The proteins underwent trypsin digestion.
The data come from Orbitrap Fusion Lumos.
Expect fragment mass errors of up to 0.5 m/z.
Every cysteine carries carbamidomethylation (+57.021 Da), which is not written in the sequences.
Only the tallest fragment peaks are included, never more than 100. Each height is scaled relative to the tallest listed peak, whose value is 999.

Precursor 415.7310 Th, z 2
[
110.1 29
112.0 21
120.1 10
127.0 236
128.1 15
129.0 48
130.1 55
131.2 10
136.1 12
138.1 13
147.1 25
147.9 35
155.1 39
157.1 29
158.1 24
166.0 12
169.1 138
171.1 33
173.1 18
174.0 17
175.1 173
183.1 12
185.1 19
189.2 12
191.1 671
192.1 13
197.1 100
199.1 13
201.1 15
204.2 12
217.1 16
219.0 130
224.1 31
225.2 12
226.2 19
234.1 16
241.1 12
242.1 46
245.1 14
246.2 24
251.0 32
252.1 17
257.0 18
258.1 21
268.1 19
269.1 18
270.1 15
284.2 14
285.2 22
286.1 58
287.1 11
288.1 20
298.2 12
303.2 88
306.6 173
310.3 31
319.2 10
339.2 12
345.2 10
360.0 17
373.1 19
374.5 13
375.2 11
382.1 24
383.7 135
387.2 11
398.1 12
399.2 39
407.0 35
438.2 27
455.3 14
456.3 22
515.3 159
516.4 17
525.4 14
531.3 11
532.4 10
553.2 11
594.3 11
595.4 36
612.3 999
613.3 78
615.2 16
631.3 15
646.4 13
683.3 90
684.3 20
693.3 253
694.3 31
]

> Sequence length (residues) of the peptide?
A total of 7 residues.

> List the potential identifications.
M(ox)APVIQR, probability 99%

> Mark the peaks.
157.1: y1-H2O, 175.1: y1, 191.1: a2, 219.0: b2, 258.1: y4 2+, 286.1: y2-NH3, 288.1: a3, 303.2: y2, 306.6: y5 2+, 399.2: y3-NH3, 515.3: y4, 516.4: y4 isotope, 595.4: y5-NH3, 612.3: y5, 613.3: y5 isotope, 683.3: y6, 684.3: y6 isotope

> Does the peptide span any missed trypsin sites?
None.

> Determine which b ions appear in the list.
b2.

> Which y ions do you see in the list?
y1, y2, y4, y5 and y6.

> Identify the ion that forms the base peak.
At m/z 612.3 the ion is y5, which denotes the last 5 residues (PVIQR), charge 1+.